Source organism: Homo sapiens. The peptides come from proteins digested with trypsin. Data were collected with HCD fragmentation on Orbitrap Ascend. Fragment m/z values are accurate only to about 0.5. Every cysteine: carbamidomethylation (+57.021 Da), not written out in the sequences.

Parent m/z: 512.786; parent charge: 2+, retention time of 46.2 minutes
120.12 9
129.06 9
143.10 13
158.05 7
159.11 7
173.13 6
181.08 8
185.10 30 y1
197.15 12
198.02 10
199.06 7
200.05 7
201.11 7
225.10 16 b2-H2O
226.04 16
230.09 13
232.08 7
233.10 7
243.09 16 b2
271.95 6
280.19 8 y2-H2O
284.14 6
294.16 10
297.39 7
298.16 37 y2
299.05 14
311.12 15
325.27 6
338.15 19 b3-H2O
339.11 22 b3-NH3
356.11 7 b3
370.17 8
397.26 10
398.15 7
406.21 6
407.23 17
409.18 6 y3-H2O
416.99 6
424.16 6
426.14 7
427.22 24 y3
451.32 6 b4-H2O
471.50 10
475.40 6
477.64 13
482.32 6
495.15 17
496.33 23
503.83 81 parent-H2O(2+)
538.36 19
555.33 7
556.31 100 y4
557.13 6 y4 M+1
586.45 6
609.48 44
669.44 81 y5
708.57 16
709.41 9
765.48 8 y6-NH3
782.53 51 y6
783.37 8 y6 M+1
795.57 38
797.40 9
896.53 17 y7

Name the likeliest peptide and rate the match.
{"QNLIEELR[Label:13C(6)15N(4)]": "99%"}